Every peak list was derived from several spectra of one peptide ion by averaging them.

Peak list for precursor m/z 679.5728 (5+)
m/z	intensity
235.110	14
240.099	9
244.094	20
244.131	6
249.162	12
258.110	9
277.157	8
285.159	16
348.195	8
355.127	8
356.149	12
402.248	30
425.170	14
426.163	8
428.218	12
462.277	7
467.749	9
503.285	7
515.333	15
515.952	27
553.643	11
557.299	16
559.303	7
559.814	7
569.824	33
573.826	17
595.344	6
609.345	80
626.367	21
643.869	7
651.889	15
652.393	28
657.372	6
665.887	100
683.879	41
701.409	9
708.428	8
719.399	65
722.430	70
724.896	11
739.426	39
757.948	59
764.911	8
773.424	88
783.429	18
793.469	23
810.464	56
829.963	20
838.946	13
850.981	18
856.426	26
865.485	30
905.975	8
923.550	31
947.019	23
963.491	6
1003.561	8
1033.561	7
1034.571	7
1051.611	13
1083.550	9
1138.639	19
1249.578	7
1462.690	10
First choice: VKGNGVNQHVLAILAADQQADLSQLASHIGGLR
Confidence: 0.99
Modifications: none; Chemical formula: C146H245N47O46; Protein match: Multifunctional Ser/Thr-tRNA deacylase ProXp-y (proXp-y, P64483); Position in protein: 58-90; Organism: Escherichia coli
Annotation:
235.110	14	unknown
240.099	9	unknown
244.094	20	internal DQ
244.131	6	unknown
249.162	12	unknown
258.110	9	internal AAD
277.157	8	unknown
285.159	16	unknown
348.195	8	unknown
355.127	8	unknown
356.149	12	unknown
402.248	30	y4
425.170	14	unknown
426.163	8	unknown
428.218	12	internal QADL
462.277	7	y9^2
467.749	9	b9^2
503.285	7	unknown
515.333	15	y5
515.952	27	unknown
553.643	11	unknown
557.299	16	unknown
559.303	7	unknown
559.814	7	unknown
569.824	33	y11^2
573.826	17	b11^2
595.344	6	unknown
609.345	80	b12^2
626.367	21	y12^2
643.869	7	unknown
651.889	15	unknown
652.393	28	y6
657.372	6	b13-NH3^2
665.887	100	b13^2
683.879	41	y13^2
701.409	9	unknown
708.428	8	unknown
719.399	65	y14^2
722.430	70	b14^2
724.896	11	unknown
739.426	39	y7
757.948	59	b15^2
764.911	8	unknown
773.424	88	unknown
783.429	18	y15^2
793.469	23	b16^2
810.464	56	y8
829.963	20	unknown
838.946	13	y16-NH3^2
850.981	18	b17^2
856.426	26	unknown
865.485	30	unknown
905.975	8	unknown
923.550	31	y9
947.019	23	unknown
963.491	6	unknown
1003.561	8	unknown
1033.561	7	b10
1034.571	7	y10-NH3
1051.611	13	y10
1083.550	9	unknown
1138.639	19	y11
1249.578	7	unknown
1462.690	10	unknown

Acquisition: Species sampled: Escherichia coli. How were the ions fragmented? By HCD.